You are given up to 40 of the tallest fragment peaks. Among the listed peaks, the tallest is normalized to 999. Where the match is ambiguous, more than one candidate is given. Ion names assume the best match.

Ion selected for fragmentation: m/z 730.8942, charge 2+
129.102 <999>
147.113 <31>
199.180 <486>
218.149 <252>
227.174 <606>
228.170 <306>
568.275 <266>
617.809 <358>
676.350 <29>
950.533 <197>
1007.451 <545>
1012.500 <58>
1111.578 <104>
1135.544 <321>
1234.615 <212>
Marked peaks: y1-H2O (129.102) | y1 (147.113) | a2 (199.180) | y2 (218.149) | b2 (227.174) | int(VK) (228.170) | y10++ (568.275) | y11++ (617.809) | y6 (676.350) | y9 (1007.451) | y10 (1135.544) | y11 (1234.615)
Top hit: IIVKSEDTEVEAK
Estimated probability: 75%
Other possibilities: IIVKSEESEVEAK, probability 15%; IIVKTEDSEVEAK, probability 10%

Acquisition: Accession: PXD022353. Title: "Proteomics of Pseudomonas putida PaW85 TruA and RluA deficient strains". The sample is from Pseudomonas putida KT2440. Sample conditions: strain: PaW85 (KT2440 isogenic); material: whole cells; genotype: rluA deletion; medium: M9 glucose + casamino acids; time: mid-log phase. Digestion: trypsin. The peptides were measured on LTQ Orbitrap XL.